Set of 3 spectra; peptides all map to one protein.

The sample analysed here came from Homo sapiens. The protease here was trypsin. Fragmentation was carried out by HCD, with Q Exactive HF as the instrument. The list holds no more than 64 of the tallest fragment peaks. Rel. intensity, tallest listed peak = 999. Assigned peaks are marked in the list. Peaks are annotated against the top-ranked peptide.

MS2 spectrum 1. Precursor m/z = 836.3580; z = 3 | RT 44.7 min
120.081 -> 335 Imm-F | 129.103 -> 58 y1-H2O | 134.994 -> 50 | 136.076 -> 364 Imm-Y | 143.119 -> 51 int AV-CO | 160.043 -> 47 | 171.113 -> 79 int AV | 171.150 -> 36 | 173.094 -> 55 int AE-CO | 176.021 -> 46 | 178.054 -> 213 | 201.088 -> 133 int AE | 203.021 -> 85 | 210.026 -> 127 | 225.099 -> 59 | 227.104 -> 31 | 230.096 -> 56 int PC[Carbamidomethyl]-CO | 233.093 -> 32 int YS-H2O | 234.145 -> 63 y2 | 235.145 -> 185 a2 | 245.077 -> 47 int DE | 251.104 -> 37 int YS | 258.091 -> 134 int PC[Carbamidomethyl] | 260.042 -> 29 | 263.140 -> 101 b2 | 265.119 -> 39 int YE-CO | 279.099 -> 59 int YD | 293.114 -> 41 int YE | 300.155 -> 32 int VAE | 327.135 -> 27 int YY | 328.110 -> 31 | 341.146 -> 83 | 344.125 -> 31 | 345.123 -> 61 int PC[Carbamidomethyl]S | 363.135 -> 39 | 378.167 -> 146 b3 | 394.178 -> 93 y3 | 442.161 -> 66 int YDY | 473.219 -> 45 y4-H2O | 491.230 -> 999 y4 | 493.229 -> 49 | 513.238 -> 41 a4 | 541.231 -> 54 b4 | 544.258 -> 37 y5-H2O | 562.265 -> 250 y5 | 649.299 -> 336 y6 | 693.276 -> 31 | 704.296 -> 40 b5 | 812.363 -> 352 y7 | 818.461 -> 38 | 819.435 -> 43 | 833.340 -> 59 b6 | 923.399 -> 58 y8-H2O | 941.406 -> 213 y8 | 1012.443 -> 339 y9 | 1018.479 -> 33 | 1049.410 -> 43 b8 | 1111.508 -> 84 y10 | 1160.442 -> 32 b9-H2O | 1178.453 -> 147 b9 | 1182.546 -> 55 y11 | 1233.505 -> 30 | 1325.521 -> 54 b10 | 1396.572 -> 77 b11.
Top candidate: VYDYYETDEFAVAEYSAPC[Carbamidomethyl]SK
Probability correct: 0.99

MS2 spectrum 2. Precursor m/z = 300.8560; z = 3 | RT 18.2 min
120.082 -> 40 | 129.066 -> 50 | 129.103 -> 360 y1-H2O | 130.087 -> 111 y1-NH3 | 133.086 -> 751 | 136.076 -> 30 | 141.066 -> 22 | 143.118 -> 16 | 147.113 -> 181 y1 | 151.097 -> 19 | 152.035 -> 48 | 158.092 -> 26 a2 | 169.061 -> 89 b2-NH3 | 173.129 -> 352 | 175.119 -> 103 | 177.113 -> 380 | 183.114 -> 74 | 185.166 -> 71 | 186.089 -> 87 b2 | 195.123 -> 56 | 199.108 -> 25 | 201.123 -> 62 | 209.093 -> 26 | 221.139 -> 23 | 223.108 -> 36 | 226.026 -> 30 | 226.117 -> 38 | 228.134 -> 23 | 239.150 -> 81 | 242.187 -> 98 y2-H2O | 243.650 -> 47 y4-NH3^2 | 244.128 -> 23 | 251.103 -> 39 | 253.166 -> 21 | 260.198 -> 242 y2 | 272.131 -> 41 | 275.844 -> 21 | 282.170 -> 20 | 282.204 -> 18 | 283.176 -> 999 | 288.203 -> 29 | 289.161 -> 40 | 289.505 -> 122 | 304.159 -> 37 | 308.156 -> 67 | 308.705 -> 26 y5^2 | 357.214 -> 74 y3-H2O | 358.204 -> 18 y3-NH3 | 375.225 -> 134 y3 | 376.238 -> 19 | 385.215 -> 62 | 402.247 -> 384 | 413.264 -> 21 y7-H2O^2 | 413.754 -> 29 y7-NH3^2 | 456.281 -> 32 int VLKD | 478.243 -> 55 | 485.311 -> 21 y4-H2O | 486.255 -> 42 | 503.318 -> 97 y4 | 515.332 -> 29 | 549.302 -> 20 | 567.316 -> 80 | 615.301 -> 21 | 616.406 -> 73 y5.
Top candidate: GQVLKDLK
Probability correct: 0.99

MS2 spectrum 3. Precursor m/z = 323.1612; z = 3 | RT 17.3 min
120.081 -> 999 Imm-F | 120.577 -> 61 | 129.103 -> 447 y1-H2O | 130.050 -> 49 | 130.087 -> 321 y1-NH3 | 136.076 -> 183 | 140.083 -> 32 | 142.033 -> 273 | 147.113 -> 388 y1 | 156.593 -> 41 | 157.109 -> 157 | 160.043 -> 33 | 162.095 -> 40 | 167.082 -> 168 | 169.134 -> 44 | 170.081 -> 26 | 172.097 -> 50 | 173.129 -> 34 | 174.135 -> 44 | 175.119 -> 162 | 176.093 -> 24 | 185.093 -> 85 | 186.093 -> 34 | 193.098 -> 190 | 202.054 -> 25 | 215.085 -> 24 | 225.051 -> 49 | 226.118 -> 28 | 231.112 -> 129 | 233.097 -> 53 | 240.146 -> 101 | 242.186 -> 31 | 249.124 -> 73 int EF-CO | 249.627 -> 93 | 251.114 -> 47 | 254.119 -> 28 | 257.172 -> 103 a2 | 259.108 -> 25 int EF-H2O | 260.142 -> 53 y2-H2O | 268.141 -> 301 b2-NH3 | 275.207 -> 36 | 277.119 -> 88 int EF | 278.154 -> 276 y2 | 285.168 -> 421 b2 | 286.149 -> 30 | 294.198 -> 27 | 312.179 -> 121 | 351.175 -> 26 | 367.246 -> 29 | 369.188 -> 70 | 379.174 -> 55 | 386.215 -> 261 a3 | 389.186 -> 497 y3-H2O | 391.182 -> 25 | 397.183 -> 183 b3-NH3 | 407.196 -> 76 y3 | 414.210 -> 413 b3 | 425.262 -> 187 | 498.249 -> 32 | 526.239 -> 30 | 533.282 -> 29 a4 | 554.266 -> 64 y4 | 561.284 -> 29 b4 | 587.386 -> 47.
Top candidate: RQEFEMK
Probability correct: 0.99

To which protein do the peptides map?
Alpha-2-macroglobulin (A2M, Q7SIH1, Bos taurus).